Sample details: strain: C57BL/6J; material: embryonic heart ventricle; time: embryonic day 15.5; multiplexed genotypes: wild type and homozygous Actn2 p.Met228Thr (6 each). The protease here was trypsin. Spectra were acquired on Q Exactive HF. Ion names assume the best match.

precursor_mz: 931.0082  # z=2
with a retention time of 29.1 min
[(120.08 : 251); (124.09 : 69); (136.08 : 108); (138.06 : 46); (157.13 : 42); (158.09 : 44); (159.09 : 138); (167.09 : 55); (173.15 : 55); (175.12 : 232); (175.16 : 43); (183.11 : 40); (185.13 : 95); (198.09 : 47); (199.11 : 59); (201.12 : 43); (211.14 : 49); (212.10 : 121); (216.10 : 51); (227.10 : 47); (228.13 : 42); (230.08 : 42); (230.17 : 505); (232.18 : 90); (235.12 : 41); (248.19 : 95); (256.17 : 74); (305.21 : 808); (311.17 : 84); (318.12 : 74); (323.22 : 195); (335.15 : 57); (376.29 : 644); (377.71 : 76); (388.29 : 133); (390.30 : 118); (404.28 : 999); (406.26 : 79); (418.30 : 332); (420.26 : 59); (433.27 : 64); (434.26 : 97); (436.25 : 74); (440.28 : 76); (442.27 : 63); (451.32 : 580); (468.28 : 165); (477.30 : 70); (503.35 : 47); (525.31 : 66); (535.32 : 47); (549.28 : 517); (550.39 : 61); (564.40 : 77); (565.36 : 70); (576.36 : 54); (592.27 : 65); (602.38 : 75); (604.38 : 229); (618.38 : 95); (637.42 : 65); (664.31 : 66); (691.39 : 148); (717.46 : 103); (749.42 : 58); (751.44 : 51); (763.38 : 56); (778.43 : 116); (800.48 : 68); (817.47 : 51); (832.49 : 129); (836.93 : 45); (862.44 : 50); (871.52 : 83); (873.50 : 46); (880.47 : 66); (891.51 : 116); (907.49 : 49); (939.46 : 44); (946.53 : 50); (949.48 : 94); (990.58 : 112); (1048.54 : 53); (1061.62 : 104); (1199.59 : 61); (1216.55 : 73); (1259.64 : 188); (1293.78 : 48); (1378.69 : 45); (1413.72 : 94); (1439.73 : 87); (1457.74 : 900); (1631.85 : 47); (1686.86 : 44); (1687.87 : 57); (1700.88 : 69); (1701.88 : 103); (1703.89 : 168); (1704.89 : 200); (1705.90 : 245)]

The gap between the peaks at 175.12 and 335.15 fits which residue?
A gap of 160.03 fits cysteine (C) with carbamidomethylation, residue mass 160.03.

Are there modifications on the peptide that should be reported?
Yes, namely a TMTpro tag on the N-terminus and carbamidomethylation on C13.

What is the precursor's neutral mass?
1860.002 Da. Working: subtract the proton mass 1.00728 from the m/z, then multiply by 2.

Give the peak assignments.
175.12 = y1 +R | 335.15 = y2 +C[+57.0215] | 549.28 = y4 +LT | 664.31 = y5 +D | 763.38 = y6 +V | 862.44 = y7 +V | 949.48 = y8 +S | 1048.54 = y9 +V | 1259.64 = y11 +PN | 1457.74 = y13 +PT | 404.28 = b1 +[+304.2071]-V | 602.38 = b3 +PT | 158.09 = y1-17 | 318.12 = y2-17 | 1439.73 = y13-18 | 376.29 = a1 | 311.17 = PNV internal | 305.21 = tag ion

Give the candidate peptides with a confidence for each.
[+304.2071]-VPTPNVSVVDLTC[+57.0215]R [confident, 99%]

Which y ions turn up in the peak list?
y1, y2, y4, y5, y6, y7, y8, y9, y11 and y13.